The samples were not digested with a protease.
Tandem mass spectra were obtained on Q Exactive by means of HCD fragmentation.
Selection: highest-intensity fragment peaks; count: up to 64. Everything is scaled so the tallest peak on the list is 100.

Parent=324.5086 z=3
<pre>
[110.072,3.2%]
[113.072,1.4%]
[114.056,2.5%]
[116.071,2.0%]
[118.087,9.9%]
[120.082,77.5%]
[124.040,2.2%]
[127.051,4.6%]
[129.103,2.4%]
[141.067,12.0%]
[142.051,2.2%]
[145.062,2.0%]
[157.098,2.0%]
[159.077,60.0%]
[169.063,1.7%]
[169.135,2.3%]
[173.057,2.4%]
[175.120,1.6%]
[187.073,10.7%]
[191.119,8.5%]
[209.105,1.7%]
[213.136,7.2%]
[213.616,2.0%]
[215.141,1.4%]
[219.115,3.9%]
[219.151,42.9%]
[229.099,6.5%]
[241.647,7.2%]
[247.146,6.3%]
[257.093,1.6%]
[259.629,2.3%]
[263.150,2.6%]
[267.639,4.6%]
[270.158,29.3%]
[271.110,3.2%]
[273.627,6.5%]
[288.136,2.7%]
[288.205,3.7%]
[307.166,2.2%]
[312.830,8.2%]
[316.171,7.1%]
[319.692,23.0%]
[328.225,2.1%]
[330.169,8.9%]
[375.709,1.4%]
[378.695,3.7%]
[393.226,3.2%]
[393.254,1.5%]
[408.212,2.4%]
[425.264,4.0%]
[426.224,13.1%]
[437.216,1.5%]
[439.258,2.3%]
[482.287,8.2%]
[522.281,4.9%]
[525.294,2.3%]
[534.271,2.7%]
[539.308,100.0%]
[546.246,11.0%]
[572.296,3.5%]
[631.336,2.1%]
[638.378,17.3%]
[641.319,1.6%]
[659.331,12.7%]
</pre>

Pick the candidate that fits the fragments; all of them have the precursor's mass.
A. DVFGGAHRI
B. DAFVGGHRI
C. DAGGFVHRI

DAFVGGHRI, candidate B. b and y ion matches: 3 for A, 11 for B and 5 for C.

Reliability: 0.99
Annotation: 110.07 immonium H, 120.08 immonium F, 129.10 int. VG-CO, 157.10 int. VG, 159.08 a2, 169.06 b2-H2O, 187.07 b2, 191.12 int. AF-CO, 213.14 y3++, 219.12 int. AF, 219.15 int. FV-CO, 241.65 y4++, 247.15 int. FV, 270.16 y5++, 288.21 y2, 319.69 y6++, 393.23 y7++, 408.21 int. GGHR, 425.26 y3, 482.29 y4, 522.28 y5-NH3, 539.31 y5, 638.38 y6